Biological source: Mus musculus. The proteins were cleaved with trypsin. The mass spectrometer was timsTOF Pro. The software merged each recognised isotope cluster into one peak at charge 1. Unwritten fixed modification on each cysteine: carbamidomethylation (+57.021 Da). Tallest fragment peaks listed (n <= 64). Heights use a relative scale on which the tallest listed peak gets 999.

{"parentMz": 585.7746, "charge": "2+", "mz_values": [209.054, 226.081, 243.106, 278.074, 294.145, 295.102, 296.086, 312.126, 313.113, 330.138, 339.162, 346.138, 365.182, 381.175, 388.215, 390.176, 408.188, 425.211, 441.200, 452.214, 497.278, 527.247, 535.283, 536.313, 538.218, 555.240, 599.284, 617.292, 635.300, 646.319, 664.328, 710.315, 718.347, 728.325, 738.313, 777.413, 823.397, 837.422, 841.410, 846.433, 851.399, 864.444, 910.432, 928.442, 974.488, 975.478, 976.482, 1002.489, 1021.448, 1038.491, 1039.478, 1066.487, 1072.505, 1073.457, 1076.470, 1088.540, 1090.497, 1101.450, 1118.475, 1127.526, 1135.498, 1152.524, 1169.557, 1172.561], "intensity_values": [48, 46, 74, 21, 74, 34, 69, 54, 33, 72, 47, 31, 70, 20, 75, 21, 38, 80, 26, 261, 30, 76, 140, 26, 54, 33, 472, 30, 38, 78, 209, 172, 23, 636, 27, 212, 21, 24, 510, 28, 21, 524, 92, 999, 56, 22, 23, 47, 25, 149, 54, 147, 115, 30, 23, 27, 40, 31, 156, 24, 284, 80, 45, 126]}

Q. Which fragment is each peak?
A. 294.145 y2 +M[+15.9949]K, 365.182 y3 +A, 452.214 y4 +S, 599.284 y5 +F, 728.325 y6 +E, 841.410 y7 +L, 928.442 y8 +S, 243.106 b2 +NQ, 330.138 b3 +S, 388.215 y4-CH4SO, 535.283 y5-CH4SO, 664.328 y6-CH4SO, 710.315 y6-H2O, 777.413 y7-CH4SO, 823.397 y7-H2O, 864.444 y8-CH4SO, 910.432 y8-H2O, 1038.491 y9-H2O, 1039.478 y9-NH3, 226.081 b2-NH3, 312.126 b3-H2O, 313.113 b3-NH3, 425.211 b4-H2O, 555.240 b5-NH3

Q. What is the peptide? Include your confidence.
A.
#1 NQSLEFSAM[+15.9949]K (almost certain)

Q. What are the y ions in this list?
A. y2, y3, y4, y5, y6, y7 and y8.